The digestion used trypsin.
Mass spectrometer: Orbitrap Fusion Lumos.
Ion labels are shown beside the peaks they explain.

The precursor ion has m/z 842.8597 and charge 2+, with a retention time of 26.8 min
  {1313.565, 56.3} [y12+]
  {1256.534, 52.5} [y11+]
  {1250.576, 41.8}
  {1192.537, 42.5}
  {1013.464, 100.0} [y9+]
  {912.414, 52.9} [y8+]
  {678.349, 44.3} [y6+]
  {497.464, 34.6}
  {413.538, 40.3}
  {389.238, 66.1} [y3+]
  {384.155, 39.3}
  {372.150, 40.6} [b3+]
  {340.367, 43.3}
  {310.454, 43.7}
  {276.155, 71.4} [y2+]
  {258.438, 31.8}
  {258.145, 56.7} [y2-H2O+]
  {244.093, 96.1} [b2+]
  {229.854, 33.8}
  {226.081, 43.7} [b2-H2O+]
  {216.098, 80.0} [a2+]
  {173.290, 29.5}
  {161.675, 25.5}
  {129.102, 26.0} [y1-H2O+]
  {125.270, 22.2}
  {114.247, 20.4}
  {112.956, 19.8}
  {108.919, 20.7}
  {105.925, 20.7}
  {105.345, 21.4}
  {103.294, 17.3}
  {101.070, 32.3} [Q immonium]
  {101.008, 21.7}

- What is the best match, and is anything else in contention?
    NEQGNETSM[Oxidation]MSALEK | probable, 90%
  NEQGNETSMM[Oxidation]SALEK | unlikely, 5%

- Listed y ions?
  y2, y3, y6, y8, y9, y11 and y12.

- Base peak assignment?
  What appears at m/z 1013.464 is y9+, namely the last 9 residues (TSMMSALEK), charge 1+.

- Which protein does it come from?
  Alpha-2-macroglobulin (CLI71_08720, A0A2A6EEH8), residues 1372 to 1386 (shared; other genes: 11).

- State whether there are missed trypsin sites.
  No site was missed.